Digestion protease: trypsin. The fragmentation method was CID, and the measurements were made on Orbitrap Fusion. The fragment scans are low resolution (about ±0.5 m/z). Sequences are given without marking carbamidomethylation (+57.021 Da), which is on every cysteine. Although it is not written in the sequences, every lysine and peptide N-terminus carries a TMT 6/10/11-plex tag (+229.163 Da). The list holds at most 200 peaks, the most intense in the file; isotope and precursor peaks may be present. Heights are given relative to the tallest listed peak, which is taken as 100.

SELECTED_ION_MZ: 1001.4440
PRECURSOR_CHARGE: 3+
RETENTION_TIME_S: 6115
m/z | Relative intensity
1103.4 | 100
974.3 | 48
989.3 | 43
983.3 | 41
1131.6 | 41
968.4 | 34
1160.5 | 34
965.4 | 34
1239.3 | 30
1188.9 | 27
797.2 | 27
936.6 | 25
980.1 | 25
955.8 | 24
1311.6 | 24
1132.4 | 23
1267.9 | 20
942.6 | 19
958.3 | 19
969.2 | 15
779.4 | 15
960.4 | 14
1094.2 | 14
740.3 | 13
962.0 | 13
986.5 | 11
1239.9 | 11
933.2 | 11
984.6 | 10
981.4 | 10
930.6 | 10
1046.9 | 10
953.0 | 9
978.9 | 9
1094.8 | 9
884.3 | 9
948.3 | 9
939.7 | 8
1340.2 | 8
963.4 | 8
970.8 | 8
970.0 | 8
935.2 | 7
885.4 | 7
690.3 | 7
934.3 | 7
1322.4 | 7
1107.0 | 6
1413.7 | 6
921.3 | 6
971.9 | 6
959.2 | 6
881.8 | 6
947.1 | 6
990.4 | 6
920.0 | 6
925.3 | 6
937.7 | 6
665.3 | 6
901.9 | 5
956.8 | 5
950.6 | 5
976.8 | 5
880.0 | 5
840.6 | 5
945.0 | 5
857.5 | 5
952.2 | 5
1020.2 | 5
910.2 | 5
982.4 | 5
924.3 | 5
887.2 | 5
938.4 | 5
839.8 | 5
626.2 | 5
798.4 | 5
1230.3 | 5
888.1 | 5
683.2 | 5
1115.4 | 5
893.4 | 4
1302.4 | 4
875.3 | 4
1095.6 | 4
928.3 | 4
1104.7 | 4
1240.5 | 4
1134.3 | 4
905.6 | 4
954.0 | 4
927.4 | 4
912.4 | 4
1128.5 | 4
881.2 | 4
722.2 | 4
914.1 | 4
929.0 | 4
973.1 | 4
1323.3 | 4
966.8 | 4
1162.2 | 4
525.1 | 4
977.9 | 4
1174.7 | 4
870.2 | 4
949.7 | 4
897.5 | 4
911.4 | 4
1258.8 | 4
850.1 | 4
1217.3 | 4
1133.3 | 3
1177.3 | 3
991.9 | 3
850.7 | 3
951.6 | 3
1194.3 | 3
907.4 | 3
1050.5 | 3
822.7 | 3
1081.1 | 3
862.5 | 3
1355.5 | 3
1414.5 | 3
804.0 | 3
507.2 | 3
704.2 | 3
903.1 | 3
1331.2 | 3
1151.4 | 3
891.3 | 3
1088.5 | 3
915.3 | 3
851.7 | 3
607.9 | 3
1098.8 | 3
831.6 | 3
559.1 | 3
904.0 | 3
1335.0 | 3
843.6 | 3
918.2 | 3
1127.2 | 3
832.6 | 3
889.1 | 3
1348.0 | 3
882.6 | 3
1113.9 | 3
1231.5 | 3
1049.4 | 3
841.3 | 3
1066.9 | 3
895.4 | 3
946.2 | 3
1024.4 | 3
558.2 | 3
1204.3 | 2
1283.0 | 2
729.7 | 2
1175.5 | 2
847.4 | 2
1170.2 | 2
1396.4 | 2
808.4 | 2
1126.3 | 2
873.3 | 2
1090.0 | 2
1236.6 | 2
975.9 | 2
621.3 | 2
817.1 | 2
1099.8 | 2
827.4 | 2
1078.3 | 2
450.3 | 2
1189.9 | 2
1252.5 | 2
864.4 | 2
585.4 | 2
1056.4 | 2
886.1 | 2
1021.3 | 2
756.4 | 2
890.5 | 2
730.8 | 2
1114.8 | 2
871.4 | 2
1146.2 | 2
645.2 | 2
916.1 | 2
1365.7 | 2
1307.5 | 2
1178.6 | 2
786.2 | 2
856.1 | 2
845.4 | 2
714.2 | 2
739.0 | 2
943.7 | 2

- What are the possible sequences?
  EAESCDCLQGFQLTHSLGGGTGSGM[+15.9949]GT
Probability: 99%
Close rivals: nothing close

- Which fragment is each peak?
  1103.4 b_17++ | 1160.5 b_19++ | 1188.9 b_20++ | 797.2 y_10+ | 1311.6 b_23++ | 1132.4 b_18++ | 1267.9 b_22++ | 779.4 y_10-H2O+ | 740.3 y_9+ | 1239.9 b_21++ | 1046.9 b_16++ | 884.3 b_13++ | 1340.2 b_24++ | 921.3 b_6+

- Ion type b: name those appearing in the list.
  b6, b13, b16, b17, b18, b19, b20, b21, b22, b23 and b24.

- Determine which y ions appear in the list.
  y9 and y10.